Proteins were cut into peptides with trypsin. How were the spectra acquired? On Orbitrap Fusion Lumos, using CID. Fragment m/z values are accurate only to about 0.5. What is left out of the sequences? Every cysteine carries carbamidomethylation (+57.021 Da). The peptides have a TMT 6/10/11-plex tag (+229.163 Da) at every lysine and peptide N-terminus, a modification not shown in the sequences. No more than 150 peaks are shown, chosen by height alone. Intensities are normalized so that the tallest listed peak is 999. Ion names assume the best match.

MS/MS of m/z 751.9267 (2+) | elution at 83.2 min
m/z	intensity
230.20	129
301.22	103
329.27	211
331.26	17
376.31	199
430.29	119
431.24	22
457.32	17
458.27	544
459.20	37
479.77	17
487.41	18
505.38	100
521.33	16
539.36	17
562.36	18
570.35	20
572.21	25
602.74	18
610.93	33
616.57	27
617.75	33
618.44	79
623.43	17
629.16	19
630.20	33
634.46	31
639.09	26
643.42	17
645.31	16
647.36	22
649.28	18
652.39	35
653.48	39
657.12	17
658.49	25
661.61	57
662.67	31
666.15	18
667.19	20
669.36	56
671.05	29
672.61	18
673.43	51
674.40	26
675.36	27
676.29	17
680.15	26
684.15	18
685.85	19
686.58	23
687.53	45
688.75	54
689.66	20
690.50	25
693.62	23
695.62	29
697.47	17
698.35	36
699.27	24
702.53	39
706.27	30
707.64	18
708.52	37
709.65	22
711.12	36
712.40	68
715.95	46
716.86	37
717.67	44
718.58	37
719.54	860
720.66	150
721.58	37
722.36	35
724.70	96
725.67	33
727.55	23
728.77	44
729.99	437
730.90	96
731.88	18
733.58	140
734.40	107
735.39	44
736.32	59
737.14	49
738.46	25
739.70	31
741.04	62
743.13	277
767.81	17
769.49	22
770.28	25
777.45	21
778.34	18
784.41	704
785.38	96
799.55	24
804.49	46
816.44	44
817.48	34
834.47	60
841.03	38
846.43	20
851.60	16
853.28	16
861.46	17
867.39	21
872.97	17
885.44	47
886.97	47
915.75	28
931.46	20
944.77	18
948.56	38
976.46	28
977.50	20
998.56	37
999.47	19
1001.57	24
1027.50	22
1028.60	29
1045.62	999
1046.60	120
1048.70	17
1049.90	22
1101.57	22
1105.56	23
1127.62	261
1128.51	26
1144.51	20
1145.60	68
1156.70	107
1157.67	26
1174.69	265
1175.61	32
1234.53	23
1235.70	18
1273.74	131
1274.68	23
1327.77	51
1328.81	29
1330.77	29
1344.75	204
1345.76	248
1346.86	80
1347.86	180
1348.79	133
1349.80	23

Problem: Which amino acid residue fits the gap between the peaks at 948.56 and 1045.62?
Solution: They sit 97.06 apart, and that matches proline (P) (residue mass 97.05).

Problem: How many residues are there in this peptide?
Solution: 9 amino acid residues.

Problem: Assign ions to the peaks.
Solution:
376.31 → y_1 +K
505.38 → y_2 +E
618.44 → y_3 +L
719.54 → y_4 +T
834.47 → y_5 +D
948.56 → y_6 +N
1045.62 → y_7 +P
1174.69 → y_8 +E
329.27 → b_1 +V
458.27 → b_2 +E
669.36 → b_4 +PN
784.41 → b_5 +D
885.44 → b_6 +T
998.56 → b_7 +L
1127.62 → b_8 +E
1028.60 → y_7-NH3
1156.70 → y_8-H2O
652.39 → b_4-NH3
867.39 → b_6-H2O
301.22 → a_1
430.29 → a_2
743.13 → precursor-H2O++
459.20 → b_2 isotope
720.66 → y_4 isotope
785.38 → b_5 isotope
999.47 → b_7 isotope
1046.60 → y_7 isotope
1128.51 → b_8 isotope
1175.61 → y_8 isotope

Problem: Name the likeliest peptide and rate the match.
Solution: VEPNDTLEK, near certain

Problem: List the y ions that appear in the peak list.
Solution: y1, y2, y3, y4, y5, y6, y7 and y8.

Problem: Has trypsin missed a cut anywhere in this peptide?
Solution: None.

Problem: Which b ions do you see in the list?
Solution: b1, b2, b4, b5, b6, b7 and b8.

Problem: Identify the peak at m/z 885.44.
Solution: The ion b_6 accounts for m/z 885.44: the first 6 residues (VEPNDT), charge 1+.